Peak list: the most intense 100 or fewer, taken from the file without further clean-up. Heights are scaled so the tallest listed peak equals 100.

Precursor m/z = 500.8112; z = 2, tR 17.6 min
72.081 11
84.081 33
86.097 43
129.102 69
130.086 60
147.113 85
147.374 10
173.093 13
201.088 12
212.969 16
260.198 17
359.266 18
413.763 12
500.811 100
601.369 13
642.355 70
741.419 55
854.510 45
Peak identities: {"147.113": "y1 +K", "260.198": "y2 +L", "359.266": "y3 +V", "642.355": "b5", "741.419": "b6 +V", "854.510": "b7 +L", "129.102": "y1-H2O", "130.086": "y1-NH3", "500.811": "precursor^2", "72.081": "immonium V", "84.081": "immonium K-NH3", "86.097": "immonium L/I"}
Candidate peptides:
  IRKEDVLK (90%)
Elemental formula: C44H81N13O13
Monoisotopic mass: 999.6077 Da
Precursor mass error: +0.2 ppm
Intensity explained: 89%
Cleavages seen: 3 of 7
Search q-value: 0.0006

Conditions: The material is from Microbacterium sp. Sample conditions: strain: Viu2A. Proteolytic enzyme: trypsin. Data acquired on Q Exactive HF.